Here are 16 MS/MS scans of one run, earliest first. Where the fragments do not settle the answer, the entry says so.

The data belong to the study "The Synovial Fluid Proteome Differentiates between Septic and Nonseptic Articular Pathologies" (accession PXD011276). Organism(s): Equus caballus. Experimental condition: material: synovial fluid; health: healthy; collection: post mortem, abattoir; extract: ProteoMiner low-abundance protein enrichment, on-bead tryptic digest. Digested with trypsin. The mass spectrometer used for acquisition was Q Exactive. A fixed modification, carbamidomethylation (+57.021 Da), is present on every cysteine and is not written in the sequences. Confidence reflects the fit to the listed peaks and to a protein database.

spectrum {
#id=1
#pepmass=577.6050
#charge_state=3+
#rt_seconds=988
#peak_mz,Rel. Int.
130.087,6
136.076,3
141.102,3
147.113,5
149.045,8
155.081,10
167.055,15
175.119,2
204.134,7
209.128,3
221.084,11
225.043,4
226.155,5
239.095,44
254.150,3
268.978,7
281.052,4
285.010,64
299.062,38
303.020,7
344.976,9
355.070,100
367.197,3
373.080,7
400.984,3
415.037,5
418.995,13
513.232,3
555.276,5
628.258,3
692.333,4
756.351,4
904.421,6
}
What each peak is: 147.113 (y1 +K), 204.134 (y2 +G), 367.197 (y3 +Y), 555.276 (y5 +ST), 692.333 (y6 +H), 904.421 (y8 +PD), 226.155 (b2 +KP), 756.351 (b8), 130.087 (y1-NH3), 209.128 (b2-NH3), 136.076 (Imm-Y)
Peptide: KPGVSGDDAPDHSTYGK
Confidence: 0.90

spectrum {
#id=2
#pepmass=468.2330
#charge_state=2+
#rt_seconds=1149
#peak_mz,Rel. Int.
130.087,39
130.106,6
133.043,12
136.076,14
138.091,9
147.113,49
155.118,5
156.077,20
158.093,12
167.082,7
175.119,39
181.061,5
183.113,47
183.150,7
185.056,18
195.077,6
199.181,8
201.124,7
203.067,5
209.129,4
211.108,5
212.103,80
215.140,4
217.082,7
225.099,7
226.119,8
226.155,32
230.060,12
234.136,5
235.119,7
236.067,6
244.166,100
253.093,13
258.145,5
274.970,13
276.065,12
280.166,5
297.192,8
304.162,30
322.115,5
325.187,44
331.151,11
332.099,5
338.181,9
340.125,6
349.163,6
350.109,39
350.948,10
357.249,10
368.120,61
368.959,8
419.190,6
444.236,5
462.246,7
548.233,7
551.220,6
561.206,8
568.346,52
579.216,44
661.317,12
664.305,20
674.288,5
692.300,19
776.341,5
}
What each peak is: 147.113 (y1 +K), 244.166 (y2 +P), 357.249 (y3 +L), 568.346 (y5 +PN), 368.120 (b3 +DDH), 579.216 (b5 +PN), 692.300 (b6 +L), 130.087 (y1-NH3), 226.155 (y2-H2O), 350.109 (b3-H2O), 561.206 (b5-H2O), 674.288 (b6-H2O), 203.067 (a2), 340.125 (a3), 551.220 (a5), 664.305 (a6), 212.103 (int. PN), 225.099 (int. DH-CO), 235.119 (int. HP), 253.093 (int. DH), 325.187 (int. PNL), 349.163 (int. HPN), 462.246 (int. HPNL)
Peptide: DDHPNLPK
Confidence: 0.95
Further peaks fit a co-eluting peptide: CDLEDER, 2+, precursor 468.69. Ions: 175.119 (y1), 276.065 (b2), 304.162 (y2), 419.190 (y3), 548.233 (y4), 661.317 (y5), 776.341 (y6)

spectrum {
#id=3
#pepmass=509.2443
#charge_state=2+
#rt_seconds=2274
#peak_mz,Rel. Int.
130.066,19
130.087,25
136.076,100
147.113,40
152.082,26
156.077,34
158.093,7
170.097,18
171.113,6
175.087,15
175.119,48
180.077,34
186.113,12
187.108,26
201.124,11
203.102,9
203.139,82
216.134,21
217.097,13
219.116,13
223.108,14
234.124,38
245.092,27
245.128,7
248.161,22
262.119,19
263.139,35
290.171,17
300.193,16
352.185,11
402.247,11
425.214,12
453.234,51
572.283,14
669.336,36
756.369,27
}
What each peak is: 175.119 (y1 +R), 425.214 (y3 +YS), 572.283 (y4 +F), 669.336 (y5 +P), 756.369 (y6 +S), 262.119 (b2 +NF), 158.093 (y1-NH3), 245.128 (y2-NH3), 245.092 (b2-NH3), 234.124 (a2), 136.076 (Imm-Y)
Peptide: NFSPFYSR
Confidence: 0.99

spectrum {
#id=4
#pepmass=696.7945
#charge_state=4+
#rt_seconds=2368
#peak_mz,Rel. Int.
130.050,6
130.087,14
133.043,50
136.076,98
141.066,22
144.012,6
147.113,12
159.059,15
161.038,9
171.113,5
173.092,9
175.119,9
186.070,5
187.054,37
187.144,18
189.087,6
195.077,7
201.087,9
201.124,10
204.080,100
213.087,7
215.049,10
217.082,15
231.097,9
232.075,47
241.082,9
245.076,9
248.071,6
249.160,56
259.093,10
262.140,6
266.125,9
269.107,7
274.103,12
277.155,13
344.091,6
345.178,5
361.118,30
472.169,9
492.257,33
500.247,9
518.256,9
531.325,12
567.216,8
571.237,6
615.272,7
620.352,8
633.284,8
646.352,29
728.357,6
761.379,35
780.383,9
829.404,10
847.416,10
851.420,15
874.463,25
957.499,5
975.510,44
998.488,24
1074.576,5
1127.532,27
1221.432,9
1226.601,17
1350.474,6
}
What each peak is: 147.113 (y1 +K), 262.140 (y2 +D), 531.325 (y4 +RL), 646.352 (y5 +D), 761.379 (y6 +D), 874.463 (y7 +L), 975.510 (y8 +T), 1074.576 (y9 +V), 232.075 (b2 +CA), 361.118 (b3 +E), 130.087 (y1-NH3), 957.499 (y8-H2O), 133.043 (a1), 204.080 (a2), 500.247 (int. LDDR)
Peptide: CAEESCFMHQADDEVTLDDRLDK
Confidence: 0.90
Further peaks fit a co-eluting peptide: LYSETGDVVEFACKPGYR, 3+, precursor 697.67. Ions: 175.119 (y1), 277.155 (b2), 492.257 (y4), 620.352 (y5), 780.383 (y6), 851.420 (y7), 998.488 (y8), 1127.532 (y9), 1226.601 (y10)

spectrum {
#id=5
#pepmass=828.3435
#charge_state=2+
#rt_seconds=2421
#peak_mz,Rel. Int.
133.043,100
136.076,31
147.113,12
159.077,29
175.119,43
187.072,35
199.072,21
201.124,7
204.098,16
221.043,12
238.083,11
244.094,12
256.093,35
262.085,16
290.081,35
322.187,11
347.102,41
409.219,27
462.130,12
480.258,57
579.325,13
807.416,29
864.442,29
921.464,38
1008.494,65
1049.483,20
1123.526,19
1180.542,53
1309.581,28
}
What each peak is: 175.119 (y1 +R), 322.187 (y2 +F), 409.219 (y3 +S), 480.258 (y4 +A), 579.325 (y5 +V), 807.416 (y7 +PM), 864.442 (y8 +G), 921.464 (y9 +G), 1008.494 (y10 +S), 1123.526 (y11 +D), 1180.542 (y12 +G), 1309.581 (y13 +E), 187.072 (b2 +DA), 347.102 (b3 +C), 159.077 (a2), 262.085 (int. CE-CO), 290.081 (int. CE), 462.130 (int. CEGD), 133.043 (Imm-C(cam))
Peptide: DACEGDSGGPMVASFR
Confidence: 0.99

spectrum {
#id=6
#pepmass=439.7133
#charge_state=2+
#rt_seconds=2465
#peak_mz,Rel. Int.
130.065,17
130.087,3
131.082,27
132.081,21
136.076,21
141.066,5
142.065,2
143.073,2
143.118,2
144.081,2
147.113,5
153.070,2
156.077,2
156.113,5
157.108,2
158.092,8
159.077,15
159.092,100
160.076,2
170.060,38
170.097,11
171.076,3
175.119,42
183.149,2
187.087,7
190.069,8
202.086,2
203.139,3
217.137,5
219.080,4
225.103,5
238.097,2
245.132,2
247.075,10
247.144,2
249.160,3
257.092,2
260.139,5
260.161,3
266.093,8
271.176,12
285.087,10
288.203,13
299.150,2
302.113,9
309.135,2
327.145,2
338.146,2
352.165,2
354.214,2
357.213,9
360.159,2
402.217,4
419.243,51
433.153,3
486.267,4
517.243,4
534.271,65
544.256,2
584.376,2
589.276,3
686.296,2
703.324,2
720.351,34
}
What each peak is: 175.119 (y1 +R), 288.203 (y2 +I), 419.243 (y3 +M), 534.271 (y4 +D), 720.351 (y5 +W), 159.077 (b2 +GT), 157.108 (y1-H2O), 158.092 (y1-NH3), 271.176 (y2-NH3), 402.217 (y3-NH3), 517.243 (y4-NH3), 703.324 (y5-NH3), 352.165 (y5-NH3++), 141.066 (b2-H2O), 327.145 (b3-H2O), 686.296 (b6-H2O), 131.082 (a2), 217.137 (int. MI-CO), 219.080 (int. DM-CO), 245.132 (int. MI), 247.075 (int. DM), 302.113 (int. WD), 360.159 (int. DMI), 433.153 (int. WDM), 159.092 (Imm-W)
Peptide: GTWDMIR
Confidence: 0.50
Alternative assignments: GTWDMLR [0.50]

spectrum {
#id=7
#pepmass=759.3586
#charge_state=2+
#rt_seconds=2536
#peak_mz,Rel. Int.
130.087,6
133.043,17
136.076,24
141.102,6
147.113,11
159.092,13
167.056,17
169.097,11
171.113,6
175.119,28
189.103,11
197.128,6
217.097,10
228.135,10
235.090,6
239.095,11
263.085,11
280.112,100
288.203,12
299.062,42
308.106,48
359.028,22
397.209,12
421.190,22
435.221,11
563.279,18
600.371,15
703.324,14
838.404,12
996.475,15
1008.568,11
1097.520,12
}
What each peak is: 147.113 (y1 +K), 435.221 (y4 +NSS), 563.279 (y6 +GA), 838.404 (y8 +FQ), 996.475 (y10 +SA), 1097.520 (y11 +T), 308.106 (b2 +CF), 421.190 (b3 +L), 130.087 (y1-NH3), 133.043 (a1), 280.112 (a2)
Peptide: CFLTSAFQGANSSK
Confidence: 0.99

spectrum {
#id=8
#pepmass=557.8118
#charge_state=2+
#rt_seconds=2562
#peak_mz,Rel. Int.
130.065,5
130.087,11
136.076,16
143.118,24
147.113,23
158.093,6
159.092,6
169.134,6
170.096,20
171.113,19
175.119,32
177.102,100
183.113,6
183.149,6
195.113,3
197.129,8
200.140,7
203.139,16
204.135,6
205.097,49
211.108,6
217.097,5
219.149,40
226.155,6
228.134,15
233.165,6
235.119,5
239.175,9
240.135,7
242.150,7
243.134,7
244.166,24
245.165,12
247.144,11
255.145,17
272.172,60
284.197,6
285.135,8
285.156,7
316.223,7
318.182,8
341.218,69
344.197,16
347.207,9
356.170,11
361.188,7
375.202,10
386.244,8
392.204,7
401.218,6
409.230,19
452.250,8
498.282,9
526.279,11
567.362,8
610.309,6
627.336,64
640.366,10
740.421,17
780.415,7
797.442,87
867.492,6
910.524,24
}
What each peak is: 175.119 (y1 +R), 272.172 (y2 +P), 409.230 (y3 +H), 627.336 (y5 +AF), 740.421 (y6 +L), 797.442 (y7 +G), 910.524 (y8 +L), 205.097 (b2 +GF), 318.182 (b3 +L), 375.202 (b4 +G), 158.093 (y1-NH3), 255.145 (y2-NH3), 392.204 (y3-NH3), 610.309 (y5-NH3), 780.415 (y7-NH3), 177.102 (a2), 347.207 (a4), 143.118 (int. LG-CO), 171.113 (int. LG), 235.119 (int. HP), 242.150 (int. GLA), 284.197 (int. LGL), 285.135 (int. FH), 356.170 (int. AFH)
Peptide: GFLGLAFHPR
Confidence: 0.99

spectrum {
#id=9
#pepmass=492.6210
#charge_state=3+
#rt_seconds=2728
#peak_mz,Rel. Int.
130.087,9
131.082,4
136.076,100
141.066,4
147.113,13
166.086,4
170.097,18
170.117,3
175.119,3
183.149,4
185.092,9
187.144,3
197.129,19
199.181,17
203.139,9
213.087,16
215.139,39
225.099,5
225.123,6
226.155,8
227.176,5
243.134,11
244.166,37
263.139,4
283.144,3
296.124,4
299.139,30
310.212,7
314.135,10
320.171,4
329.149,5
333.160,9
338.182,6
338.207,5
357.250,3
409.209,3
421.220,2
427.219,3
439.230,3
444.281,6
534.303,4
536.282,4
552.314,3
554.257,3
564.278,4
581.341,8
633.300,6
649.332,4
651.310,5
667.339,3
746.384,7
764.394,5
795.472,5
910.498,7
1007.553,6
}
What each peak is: 147.113 (y1 +K), 244.166 (y2 +P), 357.250 (y3 +L), 444.281 (y4 +S), 581.341 (y5 +H), 795.472 (y7 +TL), 910.498 (y8 +D), 1007.553 (y9 +P), 243.134 (b2 +EL), 130.087 (y1-NH3), 226.155 (y2-H2O), 552.314 (y10-NH3++), 225.123 (b2-H2O), 338.207 (b3-H2O), 215.139 (a2), 296.124 (int. PDT-H2O), 314.135 (int. PDT), 320.171 (int. LHS-H2O), 338.182 (int. LHS), 427.219 (int. LPDT), 439.230 (int. TLHS), 564.278 (int. PDTLH), 651.310 (int. PDTLHS)
Peptide: ELILPDTLHSLPK
Confidence: 0.99

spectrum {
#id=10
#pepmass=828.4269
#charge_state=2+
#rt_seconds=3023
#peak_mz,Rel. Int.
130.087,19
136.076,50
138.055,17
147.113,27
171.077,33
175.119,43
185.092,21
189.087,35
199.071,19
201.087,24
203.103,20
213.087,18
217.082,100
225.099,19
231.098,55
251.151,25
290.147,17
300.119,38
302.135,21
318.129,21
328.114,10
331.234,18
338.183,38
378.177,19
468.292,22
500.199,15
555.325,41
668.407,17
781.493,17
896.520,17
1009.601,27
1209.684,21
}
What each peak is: 147.113 (y1 +K), 331.234 (y3 +LA), 468.292 (y4 +H), 555.325 (y5 +S), 668.407 (y6 +I), 781.493 (y7 +L), 896.520 (y8 +D), 1009.601 (y9 +L), 1209.684 (y11 +AE), 217.082 (b2 +TD), 318.129 (b3 +T), 130.087 (y1-NH3), 199.071 (b2-H2O), 300.119 (b3-H2O), 500.199 (b5-H2O), 189.087 (a2), 201.087 (int. EA), 203.103 (int. TE-CO), 213.087 (int. TE-H2O), 225.099 (int. SH), 231.098 (int. TE), 251.151 (int. HL), 302.135 (int. TEA), 338.183 (int. ISH)
Peptide: TDTEAELDLISHLAK
Confidence: 0.99

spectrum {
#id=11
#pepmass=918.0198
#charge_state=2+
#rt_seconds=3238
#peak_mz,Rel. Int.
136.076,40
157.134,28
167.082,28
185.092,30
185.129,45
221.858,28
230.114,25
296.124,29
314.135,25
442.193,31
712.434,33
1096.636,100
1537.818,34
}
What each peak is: 712.434 (y6), 1096.636 (y10), 1537.818 (y14), 185.129 (b2 +AL), 157.134 (a2), 167.082 (int. PS-H2O), 185.092 (int. PS), 296.124 (int. PSE-H2O), 314.135 (int. PSE), 442.193 (int. PSEQ)
Peptide: ALIPSEQPSSLPEVVLR
Confidence: 0.90

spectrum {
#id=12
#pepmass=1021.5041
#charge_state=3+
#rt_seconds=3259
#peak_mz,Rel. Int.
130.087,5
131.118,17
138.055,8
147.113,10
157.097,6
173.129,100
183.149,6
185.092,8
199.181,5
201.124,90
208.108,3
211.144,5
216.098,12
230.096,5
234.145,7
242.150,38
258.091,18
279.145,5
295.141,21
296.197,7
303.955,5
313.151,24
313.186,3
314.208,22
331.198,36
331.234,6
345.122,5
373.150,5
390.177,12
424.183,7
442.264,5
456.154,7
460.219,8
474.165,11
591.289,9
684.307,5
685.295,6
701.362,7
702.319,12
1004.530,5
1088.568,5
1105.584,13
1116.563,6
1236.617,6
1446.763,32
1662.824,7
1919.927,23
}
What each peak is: 147.113 (y1 +K), 234.145 (y2 +S), 331.198 (y3 +P), 701.362 (y6 +PCI), 1004.530 (y8 +FR), 1105.584 (y9 +T), 1236.617 (y10 +M), 1446.763 (y12 +PL), 1662.824 (y14 +SE), 1919.927 (y16 +PC), 201.124 (b2 +SI), 314.208 (b3 +L), 442.264 (b4 +Q), 130.087 (y1-NH3), 313.186 (y3-H2O), 157.097 (y3-H2O++), 1088.568 (y9-NH3), 296.197 (b3-H2O), 173.129 (a2), 183.149 (int. PL-CO), 185.092 (int. PS), 211.144 (int. PL), 216.098 (int. SQ), 230.096 (int. PC-CO), 242.150 (int. LQ), 258.091 (int. PC), 295.141 (int. QPS-H2O), 313.151 (int. QPS), 345.122 (int. PCS), 390.177 (int. QFGG), 460.219 (int. PSQF), 474.165 (int. PCSE), 684.307 (int. PCSEPL)
Peptide: SILQPSQFGGQPCSEPLMTFRPCIPSK
Confidence: 0.99

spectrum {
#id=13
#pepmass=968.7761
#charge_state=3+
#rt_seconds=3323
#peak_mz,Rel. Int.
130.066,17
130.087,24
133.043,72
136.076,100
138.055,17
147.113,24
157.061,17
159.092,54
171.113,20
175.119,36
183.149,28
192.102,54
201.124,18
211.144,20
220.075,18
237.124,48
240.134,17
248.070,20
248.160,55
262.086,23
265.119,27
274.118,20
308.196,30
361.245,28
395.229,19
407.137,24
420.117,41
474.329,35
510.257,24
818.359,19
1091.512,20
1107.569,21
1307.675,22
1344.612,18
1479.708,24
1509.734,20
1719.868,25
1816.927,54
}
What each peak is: 147.113 (y1 +K), 248.160 (y2 +T), 361.245 (y3 +L), 474.329 (y4 +I), 1107.569 (y9), 1307.675 (y11 +SL), 1509.734 (y13 +SD), 1719.868 (y15 +PI), 1816.927 (y16 +P), 265.119 (b2 +YT), 130.087 (y1-NH3), 407.137 (b3-H2O), 237.124 (a2), 183.149 (int. PI-CO), 201.124 (int. IS), 211.144 (int. PI), 220.075 (int. CS-CO), 248.070 (int. CS), 262.086 (int. TC), 274.118 (int. SW), 308.196 (int. PPI), 395.229 (int. PPIS), 420.117 (int. CSGD), 510.257 (int. PPISD), 133.043 (Imm-C(cam)), 136.076 (Imm-Y), 159.092 (Imm-W)
Peptide: YTCSGDSWMPPISDSLTCEKDILTK
Confidence: 0.90

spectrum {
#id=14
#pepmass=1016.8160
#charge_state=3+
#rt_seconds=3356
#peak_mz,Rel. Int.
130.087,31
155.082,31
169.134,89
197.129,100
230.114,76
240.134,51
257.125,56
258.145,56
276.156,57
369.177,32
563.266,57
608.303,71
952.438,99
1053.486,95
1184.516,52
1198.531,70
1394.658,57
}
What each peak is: 276.156 (y2 +EK), 563.266 (y5 +SAE), 952.438 (y9), 1053.486 (y10 +T), 1184.516 (y11 +M), 240.134 (b2 +[Gln->pyro-Glu]-QK), 608.303 (b6), 1198.531 (b11), 1394.658 (b13 +PV), 130.087 (y1-NH3), 258.145 (y2-H2O), 169.134 (int. PV-CO), 197.129 (int. PV), 230.114 (int. TQ), 257.125 (int. QQ), 369.177 (int. PDGV)
Peptide: [Gln->pyro-Glu]-QKPDGVFQEDAPVITQQMTGGFQSAEEK
Confidence: 0.90

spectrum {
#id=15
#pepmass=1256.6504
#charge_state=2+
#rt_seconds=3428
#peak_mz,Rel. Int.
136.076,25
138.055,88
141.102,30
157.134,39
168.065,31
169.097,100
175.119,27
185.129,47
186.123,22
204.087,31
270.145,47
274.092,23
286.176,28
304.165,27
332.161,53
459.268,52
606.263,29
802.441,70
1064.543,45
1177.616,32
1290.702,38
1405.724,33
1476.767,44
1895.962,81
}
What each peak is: 175.119 (y1 +R), 459.268 (y4 +GNL), 802.441 (y7 +ITE), 1064.543 (y9 +FD), 1177.616 (y10 +I), 1290.702 (y11 +I), 1405.724 (y12 +D), 1476.767 (y13 +A), 1895.962 (y17), 185.129 (b2 +AI), 286.176 (b3 +T), 157.134 (a2), 141.102 (int. PA-CO), 169.097 (int. PA), 270.145 (int. TPA), 332.161 (int. PAY), 606.263 (int. PANHAD), 136.076 (Imm-Y)
Peptide: AITPAYPANHADIIFDITEGNLR
Confidence: 0.99

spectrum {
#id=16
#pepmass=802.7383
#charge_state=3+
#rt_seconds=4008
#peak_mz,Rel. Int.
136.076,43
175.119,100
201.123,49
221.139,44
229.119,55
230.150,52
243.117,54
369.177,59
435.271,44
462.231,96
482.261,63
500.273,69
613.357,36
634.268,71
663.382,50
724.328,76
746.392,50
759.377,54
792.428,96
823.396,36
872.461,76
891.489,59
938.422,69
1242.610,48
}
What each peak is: 175.119 (y1 +R), 462.231 (y4 +ASE), 724.328 (y6 +FD), 823.396 (y7 +V), 938.422 (y8 +D), 759.377 (b7), 872.461 (b8 +L), 1242.610 (b12)
Peptide: [Gln->pyro-Glu]-QAPQTIHLPSGEILDVFDASER
Confidence: 0.90